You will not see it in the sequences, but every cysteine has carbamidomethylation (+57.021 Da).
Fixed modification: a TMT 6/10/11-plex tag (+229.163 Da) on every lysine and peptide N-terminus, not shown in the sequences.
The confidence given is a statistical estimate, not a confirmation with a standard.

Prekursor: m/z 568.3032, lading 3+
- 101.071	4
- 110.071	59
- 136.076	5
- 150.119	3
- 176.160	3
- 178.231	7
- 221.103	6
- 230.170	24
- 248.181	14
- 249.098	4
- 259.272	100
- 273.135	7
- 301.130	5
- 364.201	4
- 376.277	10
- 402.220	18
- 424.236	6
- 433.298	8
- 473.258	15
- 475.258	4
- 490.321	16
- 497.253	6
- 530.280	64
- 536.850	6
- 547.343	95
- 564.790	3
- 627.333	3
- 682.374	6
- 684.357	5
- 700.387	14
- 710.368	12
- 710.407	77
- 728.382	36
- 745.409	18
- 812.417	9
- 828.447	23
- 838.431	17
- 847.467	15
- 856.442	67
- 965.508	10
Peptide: GDAGPTQHYGGGK (prob. 0.99)
Modified residues: only the fixed ones | Precursor error: +2.2 ppm | Explained intensity: 75% | Source protein: Uncharacterized protein YuzL (yuzL, C0H3R0) | Position in protein: 20-32 | Protein's organism: Bacillus subtilis | Precursor neutral mass: 1701.888 Da | Order taken from the database: G1-D2
Fragment ions:
376.277,y(1)
433.298,y(2)
490.321,y(3)
547.343,y(4)
710.407,y(5)
847.467,y(6)
424.236,y(6)^2+
402.220,b(2)
473.258,b(3)
530.280,b(4)
627.333,b(5)
728.382,b(6)
856.442,b(7)
497.253,b(8)^2+
710.368,b(6)-H2O
838.431,b(7)-H2O
700.387,a(6)
828.447,a(7)
273.135,internal HY-CO
301.130,internal HY
101.071,Q immonium
110.071,H immonium
136.076,Y immonium
230.170,intact tag

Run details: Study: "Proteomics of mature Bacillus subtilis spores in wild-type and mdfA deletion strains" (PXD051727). The specimen is from Bacillus subtilis PY79. Experimental condition: strain: PY79; material: mature spores; extract: high pH reversed-phase peptide fraction; fraction: 5. The sample was digested using trypsin. Mass spectrometer: Orbitrap Fusion.